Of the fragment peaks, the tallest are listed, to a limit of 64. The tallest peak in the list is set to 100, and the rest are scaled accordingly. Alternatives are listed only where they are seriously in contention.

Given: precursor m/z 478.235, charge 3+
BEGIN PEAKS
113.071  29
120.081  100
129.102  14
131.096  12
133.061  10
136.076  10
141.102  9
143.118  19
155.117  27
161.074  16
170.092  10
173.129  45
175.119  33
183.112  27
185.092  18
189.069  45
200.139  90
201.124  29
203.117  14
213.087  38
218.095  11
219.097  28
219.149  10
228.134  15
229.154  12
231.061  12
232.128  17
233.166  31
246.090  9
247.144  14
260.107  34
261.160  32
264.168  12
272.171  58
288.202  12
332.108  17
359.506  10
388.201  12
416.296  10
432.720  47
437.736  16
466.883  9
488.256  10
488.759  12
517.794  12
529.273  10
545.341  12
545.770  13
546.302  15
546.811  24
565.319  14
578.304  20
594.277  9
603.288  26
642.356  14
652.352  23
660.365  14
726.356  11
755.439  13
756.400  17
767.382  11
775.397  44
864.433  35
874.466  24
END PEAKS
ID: NLDDTVDDEKIR, 0.70 / NLDDTVDDEKLR, 0.25
These differ only by I and L, which have the same mass.
Observed mass: 1431.683 Da
Assignments (first sequence): {"a2+": 200.139, "y6+": 775.397, "y1+": 175.119, "y10++": 603.288, "y7+": 874.466, "internal DDT": 332.108, "y7++": 437.736, "b2+": 228.134, "y5-H2O+": 642.356, "y5+": 660.365, "y9++": 545.770, "y6++": 388.201, "y4-H2O++": 264.168, "y2+": 288.202, "y4+": 545.341, "y8++ 13C": 488.759, "y8++": 488.256, "y3+": 416.296, "y10-H2O++": 594.277}

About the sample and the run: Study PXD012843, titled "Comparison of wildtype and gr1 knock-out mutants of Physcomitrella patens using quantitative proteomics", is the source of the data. The sample material stems from Physcomitrium patens. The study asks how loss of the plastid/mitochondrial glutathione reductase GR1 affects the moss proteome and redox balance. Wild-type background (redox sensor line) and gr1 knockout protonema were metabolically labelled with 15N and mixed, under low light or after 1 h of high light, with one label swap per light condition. The sample: material: protonema; treatment: high light; time: 1 h; mixed genotypes: wild type background (plastid roGFP2 sensor line) and gr1 knockout. Digestion was done with trypsin. Run on Q Exactive, fragmented with HCD.